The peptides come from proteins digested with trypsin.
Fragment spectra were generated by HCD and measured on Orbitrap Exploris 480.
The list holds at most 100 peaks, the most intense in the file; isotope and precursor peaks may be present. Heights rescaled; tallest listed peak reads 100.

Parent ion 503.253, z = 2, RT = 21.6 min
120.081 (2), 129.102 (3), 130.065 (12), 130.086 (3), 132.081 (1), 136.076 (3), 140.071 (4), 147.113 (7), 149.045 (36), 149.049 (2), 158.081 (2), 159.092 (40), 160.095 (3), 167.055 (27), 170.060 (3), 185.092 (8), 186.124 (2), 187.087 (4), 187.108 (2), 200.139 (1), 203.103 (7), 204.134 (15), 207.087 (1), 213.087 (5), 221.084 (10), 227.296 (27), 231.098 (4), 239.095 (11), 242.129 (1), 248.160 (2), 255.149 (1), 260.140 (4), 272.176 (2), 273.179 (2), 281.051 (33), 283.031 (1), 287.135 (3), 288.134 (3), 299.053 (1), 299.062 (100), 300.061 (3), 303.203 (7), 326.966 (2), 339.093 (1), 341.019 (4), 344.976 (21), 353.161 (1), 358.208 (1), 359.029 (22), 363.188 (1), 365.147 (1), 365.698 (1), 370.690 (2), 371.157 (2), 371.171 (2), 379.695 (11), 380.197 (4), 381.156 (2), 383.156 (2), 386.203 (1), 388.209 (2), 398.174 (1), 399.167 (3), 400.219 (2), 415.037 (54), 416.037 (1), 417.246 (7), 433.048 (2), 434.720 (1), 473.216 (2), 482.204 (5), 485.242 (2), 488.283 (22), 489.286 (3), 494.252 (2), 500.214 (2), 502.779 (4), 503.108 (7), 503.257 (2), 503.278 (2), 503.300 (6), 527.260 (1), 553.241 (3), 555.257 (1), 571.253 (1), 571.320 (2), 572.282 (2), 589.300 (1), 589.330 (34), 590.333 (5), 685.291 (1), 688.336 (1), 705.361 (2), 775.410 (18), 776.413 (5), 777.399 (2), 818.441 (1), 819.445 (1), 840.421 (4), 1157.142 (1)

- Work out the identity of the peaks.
  159.09	imm. W
589.33	y_6
488.28	y_5
775.41	y_7
204.13	y_2
379.70	y_7-NH3(2+)
417.25	y_4
203.10	a_2
303.20	y_3
147.11	y_1
213.09	b_2-H2O
776.41	y_7 isotope
590.33	y_6 isotope
231.10	b_2
380.20	y_7-NH3(2+) isotope
399.17	b_3-H2O
489.29	y_5 isotope
129.10	y_1-H2O
287.14	int(TAN)
160.10	imm. W isotope
130.09	y_1-NH3
186.12	y_2-H2O
494.25	precursor-H2O(2+)
500.21	b_4-H2O
571.32	y_6-H2O
187.11	y_2-NH3
503.26	precursor(2+)
388.21	y_7(2+)
400.22	y_4-NH3
473.22	int(WTAN)
685.29	b_6-H2O
386.20	int(TANV)
571.25	b_5-H2O

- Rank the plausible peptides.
  ETWTANVGK
Match confidence: almost certain, 99%